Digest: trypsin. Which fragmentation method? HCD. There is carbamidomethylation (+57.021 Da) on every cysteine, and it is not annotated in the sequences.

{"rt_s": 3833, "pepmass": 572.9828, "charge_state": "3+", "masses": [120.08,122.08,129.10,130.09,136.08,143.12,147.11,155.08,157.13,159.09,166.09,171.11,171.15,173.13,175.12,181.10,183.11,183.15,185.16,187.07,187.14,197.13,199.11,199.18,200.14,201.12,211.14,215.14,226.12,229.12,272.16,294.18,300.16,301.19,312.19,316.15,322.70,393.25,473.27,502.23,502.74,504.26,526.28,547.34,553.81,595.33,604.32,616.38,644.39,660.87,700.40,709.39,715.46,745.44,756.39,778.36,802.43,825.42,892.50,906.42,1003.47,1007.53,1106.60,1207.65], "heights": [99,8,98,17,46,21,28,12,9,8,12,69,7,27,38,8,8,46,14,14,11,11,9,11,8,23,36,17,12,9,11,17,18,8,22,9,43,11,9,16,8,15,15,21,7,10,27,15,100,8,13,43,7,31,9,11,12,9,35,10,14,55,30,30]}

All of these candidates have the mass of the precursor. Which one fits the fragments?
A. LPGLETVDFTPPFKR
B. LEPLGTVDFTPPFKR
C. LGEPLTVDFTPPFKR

Candidate C.

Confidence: confident
Labelled peaks: 120.08 (immonium F), 143.12 (a2), 171.11 (b2), 173.13 (TV-CO internal), 175.12 (y1), 181.10 (TP-H2O internal), 183.11 (TV-H2O internal), 183.15 (PL-CO internal), 187.07 (GE internal), 187.14 (LT-CO internal), 197.13 (LT-H2O internal), 199.11 (TP internal), 201.12 (TV internal), 211.14 (PL internal), 215.14 (LT internal), 272.16 (a3), 294.18 (PLT-H2O internal), 300.16 (b3), 312.19 (PLT internal), 316.15 (TVD internal), 322.70 (y5(2+)), 504.26 (y8(2+)), 526.28 (PLTVD internal), 547.34 (y4), 553.81 (y9(2+)), 595.33 (y10-H2O(2+)), 604.32 (y10(2+)), 644.39 (y5), 660.87 (y11(2+)), 700.40 (y12-H2O(2+)), 709.39 (y12(2+)), 745.44 (y6), 802.43 (y14(2+)), 892.50 (y7), 1007.53 (y8), 1106.60 (y9), 1207.65 (y10)